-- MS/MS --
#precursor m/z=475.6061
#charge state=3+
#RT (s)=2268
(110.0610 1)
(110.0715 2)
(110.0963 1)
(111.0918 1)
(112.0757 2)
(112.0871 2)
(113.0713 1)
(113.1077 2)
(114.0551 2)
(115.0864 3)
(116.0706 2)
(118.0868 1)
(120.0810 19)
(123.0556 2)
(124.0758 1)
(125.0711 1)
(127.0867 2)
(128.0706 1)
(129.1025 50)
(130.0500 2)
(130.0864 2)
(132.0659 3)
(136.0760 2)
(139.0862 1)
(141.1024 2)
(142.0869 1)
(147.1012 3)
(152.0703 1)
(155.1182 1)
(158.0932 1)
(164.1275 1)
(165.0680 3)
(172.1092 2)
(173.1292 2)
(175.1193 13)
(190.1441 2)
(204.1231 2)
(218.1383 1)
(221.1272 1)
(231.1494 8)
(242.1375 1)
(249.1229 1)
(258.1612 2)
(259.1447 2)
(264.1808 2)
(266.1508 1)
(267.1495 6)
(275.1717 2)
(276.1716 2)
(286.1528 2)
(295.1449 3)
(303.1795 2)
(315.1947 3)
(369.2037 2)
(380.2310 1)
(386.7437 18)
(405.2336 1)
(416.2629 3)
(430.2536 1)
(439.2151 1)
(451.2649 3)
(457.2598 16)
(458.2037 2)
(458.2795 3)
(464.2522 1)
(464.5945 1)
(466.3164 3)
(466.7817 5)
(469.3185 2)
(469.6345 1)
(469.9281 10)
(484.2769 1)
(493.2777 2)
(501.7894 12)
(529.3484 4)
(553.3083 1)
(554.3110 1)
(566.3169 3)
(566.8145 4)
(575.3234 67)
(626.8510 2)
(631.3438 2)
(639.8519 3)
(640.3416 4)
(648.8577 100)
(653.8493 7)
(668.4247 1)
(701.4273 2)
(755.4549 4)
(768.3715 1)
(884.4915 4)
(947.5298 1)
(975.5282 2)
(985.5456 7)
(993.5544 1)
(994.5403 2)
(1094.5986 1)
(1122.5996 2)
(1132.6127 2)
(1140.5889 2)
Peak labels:
* 175.1193 = y1
* 303.1795 = y2
* 416.2629 = y3
* 529.3484 = y4
* 386.7437 = y6 2+
* 451.2649 = y7 2+
* 501.7894 = y8 2+
* 575.3234 = y9 2+
* 648.8577 = y10 2+
* 276.1716 = b2
* 158.0932 = y1-NH3
* 286.1528 = y2-NH3
* 668.4247 = y5-NH3
* 755.4549 = y6-NH3
* 884.4915 = y7-NH3
* 985.5456 = y8-NH3
* 493.2777 = y8-NH3 2+
* 1132.6127 = y9-NH3
* 566.3169 = y9-H2O 2+
* 566.8145 = y9-NH3 2+
* 639.8519 = y10-H2O 2+
* 640.3416 = y10-NH3 2+
* 258.1612 = b2-H2O
* 259.1447 = b2-NH3
* 405.2336 = b3-H2O
* 553.3083 = b9-NH3 2+
* 469.9281 = parent-NH3 3+
* 221.1272 = internal FT-CO
* 249.1229 = internal FT
* 267.1495 = internal FF-CO
* 295.1449 = internal FF
* 112.0871 = immonium R-NH3
* 120.0810 = immonium F
Peptide: KFFTESRLLQR, secure
Modified residues: none | Formula: C65H105N19O17 | Calculated monoisotopic mass: 1423.7936 Da | Error: +2.0 ppm | Share of listed intensity explained: 62% | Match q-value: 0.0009 | Residues the ladder does not order: S6-R7

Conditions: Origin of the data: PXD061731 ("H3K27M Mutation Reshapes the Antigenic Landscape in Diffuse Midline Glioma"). Source organism: Homo sapiens. Conditions of this sample: strain: BT245; material: cells; genotype: H3K27M mutant (parental); health: diffuse midline glioma, H3K27-altered; treatment: untreated; medium: tumour stem medium; extract: HLA class I immunoprecipitation (W6/32). No enzymatic digestion preceded the measurement of these peptides. Fragmentation: HCD; instrument: Orbitrap Exploris 480.